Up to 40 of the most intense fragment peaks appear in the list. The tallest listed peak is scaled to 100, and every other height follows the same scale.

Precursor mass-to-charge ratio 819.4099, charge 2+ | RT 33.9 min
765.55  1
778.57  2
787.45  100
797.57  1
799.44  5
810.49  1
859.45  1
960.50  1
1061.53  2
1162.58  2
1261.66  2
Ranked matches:
1) (+229.16)-M(+15.99)VTTTC(+57.02)YC(+57.02)K(+229.16), 90%
PTMs: a TMT 6/10/11-plex tag on the N-terminus, oxidation on M1, carbamidomethylation on C6, carbamidomethylation on C8 and a TMT 6/10/11-plex tag on K9
Elemental formula: C63[13C]8H118N14[15N]2O21S3
Monoisotopic mass: 1636.8029 Da
Mass error: +1.5 ppm
Backbone bonds with an ion: 1 of 8
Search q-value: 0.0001
Species: Homo sapiens
Fragment assignments: 1162.58 [y7]

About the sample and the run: The specimen is from Homo sapiens. Experimental condition: run type: fraction series; strain: Jurkat; material: cells; health: T-cell acute lymphoblastic leukemia cell line; time: 4 hours; tmt channels: vehicle (DMSO) x3, ALV1 1 µM, ALV2 1 µM; fraction: 8. Protease used: trypsin. The peptide ions were fragmented by CID; the mass spectrometer was Orbitrap Fusion Lumos. The fragment scans are low resolution (about ±0.5 m/z).